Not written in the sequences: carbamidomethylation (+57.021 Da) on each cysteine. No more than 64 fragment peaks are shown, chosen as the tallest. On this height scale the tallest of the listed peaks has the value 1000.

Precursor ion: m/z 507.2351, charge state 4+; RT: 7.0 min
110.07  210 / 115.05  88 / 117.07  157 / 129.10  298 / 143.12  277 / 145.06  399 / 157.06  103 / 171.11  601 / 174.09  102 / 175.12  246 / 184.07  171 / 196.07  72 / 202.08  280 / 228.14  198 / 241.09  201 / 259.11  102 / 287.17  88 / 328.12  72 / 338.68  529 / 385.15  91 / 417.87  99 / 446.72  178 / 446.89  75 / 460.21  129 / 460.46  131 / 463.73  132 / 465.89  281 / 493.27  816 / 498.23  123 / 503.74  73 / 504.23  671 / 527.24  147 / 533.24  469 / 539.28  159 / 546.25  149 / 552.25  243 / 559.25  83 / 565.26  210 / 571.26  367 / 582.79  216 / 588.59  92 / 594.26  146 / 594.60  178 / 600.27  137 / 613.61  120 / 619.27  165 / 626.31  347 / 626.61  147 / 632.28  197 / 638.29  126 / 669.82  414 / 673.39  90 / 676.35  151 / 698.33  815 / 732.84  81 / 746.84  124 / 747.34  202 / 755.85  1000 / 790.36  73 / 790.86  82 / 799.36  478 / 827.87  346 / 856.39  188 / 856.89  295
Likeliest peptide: LGGSGGSN(deam)GSSSGKTDSGGGSRR
Match confidence: 0.99
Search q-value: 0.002; Protein: RNA-binding protein 15 (RBM15, Q96T37); Protein's organism: Homo sapiens; Precursor neutral mass: 2024.911 Da; Order not shown by the fragments: G13-K14, T15-D16, S17-R22
Fragment matches:
115.05  internal-GG
117.07  internal-GS-CO
143.12  a2
145.06  internal-GS
171.11  b2
175.12  y1
184.07  internal-GGS-H2O
202.08  internal-GGS
228.14  b3
259.11  internal-GGSG
287.17  internal-GKT
338.68  y7²⁺
417.87  y13³⁺
446.72  y9²⁺
446.89  y14³⁺
465.89  y15³⁺
498.23  b7-H2O
504.23  y16³⁺
533.24  y17³⁺
539.28  y11²⁺
552.25  y18³⁺
559.25  b14-NH3²⁺
571.26  y19³⁺
582.79  y12²⁺
600.27  y20³⁺
619.27  y21³⁺
626.31  y13²⁺
638.29  y22³⁺
669.82  y14²⁺
676.35  y7
698.33  y15²⁺
746.84  y16-H2O²⁺
747.34  y16-NH3²⁺
755.85  y16²⁺
790.36  y17-H2O²⁺
790.86  y17-NH3²⁺
799.36  y17²⁺
827.87  y18²⁺
856.39  y19²⁺
856.89  y19²⁺ iso1

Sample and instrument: The biological source of the sample is Homo sapiens. Sample conditions: treatment: anti-DDX4 immunoprecipitation; extract: immunoprecipitate. Protein digestion was performed with trypsin. The measurements used LTQ Orbitrap Elite as the mass spectrometer and HCD for fragmentation.